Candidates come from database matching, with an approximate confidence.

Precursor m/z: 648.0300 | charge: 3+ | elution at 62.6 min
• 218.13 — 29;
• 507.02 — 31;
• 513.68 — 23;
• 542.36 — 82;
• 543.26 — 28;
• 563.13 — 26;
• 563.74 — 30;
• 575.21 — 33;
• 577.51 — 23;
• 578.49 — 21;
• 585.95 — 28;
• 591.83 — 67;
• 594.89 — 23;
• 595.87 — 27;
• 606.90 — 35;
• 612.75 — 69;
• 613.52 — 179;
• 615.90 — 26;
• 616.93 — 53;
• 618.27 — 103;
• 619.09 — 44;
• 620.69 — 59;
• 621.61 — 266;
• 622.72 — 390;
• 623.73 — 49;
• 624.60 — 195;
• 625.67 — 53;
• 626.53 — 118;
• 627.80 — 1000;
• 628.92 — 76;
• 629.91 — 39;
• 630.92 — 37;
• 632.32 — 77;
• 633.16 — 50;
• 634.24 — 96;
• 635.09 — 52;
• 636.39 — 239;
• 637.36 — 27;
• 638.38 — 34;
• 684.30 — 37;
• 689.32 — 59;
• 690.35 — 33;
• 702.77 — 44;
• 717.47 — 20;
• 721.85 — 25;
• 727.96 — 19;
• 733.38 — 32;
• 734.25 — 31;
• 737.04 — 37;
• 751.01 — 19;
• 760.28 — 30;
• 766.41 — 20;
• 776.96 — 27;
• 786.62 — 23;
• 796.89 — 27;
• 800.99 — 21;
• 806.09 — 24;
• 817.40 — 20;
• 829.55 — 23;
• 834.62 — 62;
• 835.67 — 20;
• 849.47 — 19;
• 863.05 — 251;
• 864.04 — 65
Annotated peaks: 218.13 [y2]; 542.36 [b10++]; 613.52 [y12-H2O++]; 622.72 [y12++]; 632.32 [y6]; 863.05 [b16++]
Rank 1: (cam)-GSRVEIEAIAVQGPFIKA, 70%; alternatively anything else, 30%

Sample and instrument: The digesting enzyme was trypsin. Tandem mass spectra were obtained by CID. The fragment scans are low resolution (about ±0.5 m/z).